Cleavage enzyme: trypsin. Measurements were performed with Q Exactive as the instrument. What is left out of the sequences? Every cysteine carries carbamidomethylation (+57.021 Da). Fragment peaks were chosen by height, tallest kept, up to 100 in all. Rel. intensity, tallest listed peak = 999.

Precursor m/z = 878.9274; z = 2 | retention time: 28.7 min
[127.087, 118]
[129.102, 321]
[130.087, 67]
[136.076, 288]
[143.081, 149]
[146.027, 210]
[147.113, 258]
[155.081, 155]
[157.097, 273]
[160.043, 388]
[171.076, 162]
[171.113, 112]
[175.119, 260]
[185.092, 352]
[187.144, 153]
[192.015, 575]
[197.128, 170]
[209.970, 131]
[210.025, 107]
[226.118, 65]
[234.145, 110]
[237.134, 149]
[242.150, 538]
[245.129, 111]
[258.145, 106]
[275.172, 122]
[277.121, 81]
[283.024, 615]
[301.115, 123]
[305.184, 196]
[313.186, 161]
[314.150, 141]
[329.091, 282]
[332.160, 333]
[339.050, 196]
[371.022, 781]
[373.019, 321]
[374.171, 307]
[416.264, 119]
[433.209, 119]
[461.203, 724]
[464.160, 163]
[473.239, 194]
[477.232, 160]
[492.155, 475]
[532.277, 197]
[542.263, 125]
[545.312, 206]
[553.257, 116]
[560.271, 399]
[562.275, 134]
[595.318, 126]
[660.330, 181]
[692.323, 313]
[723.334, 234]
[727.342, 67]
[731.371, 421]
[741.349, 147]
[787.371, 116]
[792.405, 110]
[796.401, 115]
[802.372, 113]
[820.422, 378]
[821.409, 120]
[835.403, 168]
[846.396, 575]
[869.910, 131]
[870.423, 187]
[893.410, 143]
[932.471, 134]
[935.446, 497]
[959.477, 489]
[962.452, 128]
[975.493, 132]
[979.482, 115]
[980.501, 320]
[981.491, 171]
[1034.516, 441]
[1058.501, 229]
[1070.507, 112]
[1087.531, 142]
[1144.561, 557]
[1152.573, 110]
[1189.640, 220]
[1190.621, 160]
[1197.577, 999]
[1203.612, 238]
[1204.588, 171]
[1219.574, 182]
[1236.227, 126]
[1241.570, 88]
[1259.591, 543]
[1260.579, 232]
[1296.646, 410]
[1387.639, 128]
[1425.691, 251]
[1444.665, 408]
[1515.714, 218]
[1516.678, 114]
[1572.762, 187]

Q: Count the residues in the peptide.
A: It contains 16 residues.

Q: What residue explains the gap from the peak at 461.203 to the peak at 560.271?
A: Observed 99.068, residue mass 99.068, matched to valine (V).

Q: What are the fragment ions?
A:
- y1-H2O, 129.10
- y1-NH3, 130.09
- Imm-Y, 136.08
- y1, 147.11
- a2, 157.10
- b2, 185.09
- y2, 234.15
- internal-QGD, 301.12
- y3, 305.18
- b3-H2O, 314.15
- b3, 332.16
- internal-PFE, 374.17
- a4, 433.21
- b4, 461.20
- internal-PFEV, 473.24
- y5, 477.23
- a5, 532.28
- b5-H2O, 542.26
- b5, 560.27
- b12-H2O++, 660.33
- y7, 692.32
- b6, 723.33
- y8, 820.42
- y15++, 835.40
- precursor-H2O++, 869.91
- precursor-NH3++, 870.42
- y9, 935.45
- y10, 1034.52
- b10, 1152.57
- y11, 1197.58
- y12, 1296.65
- y13, 1425.69
- y14, 1572.76

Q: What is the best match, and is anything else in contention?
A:
1. SPFEVYVDKSQGDASK (prob. 0.99)

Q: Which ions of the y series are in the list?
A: y1, y2, y3, y5, y7, y8, y9, y10, y11, y12, y13, y14 and y15.